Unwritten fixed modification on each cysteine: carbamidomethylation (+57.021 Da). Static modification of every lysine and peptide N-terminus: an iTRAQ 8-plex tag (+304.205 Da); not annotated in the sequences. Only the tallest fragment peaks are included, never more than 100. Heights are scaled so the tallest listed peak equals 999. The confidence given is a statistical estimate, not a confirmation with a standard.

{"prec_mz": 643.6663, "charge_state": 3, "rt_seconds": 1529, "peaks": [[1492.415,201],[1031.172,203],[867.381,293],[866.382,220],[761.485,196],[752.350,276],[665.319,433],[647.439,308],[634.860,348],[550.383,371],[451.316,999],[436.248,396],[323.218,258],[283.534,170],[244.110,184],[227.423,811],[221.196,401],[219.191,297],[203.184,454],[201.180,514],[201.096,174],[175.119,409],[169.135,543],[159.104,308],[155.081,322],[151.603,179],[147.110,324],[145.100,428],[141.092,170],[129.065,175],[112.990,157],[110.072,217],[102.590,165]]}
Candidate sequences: {"MNDSNSSGAGGPVK": "99%"}
Elemental formula: C65[13C]14H133N23[15N]2O28S
Mass error: -5.8 ppm
Explained intensity: 29%
Measured neutral mass: 1927.977 Da
Stretches of unproven order: N2-D3, S6-A9
Peak assignments: y1 451.32, b3 665.32, b1 436.25, y2 550.38, y3 647.44, b4 752.35, b5 866.38, y5 761.49

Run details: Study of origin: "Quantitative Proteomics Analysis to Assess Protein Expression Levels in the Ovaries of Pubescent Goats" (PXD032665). The sample originates from Capra hircus. Sample details: strain: Anhui white goat; material: ovary; itraq mix: prepubertal and pubertal ovaries. Digestion protease: trypsin. Measured on Q Exactive HF.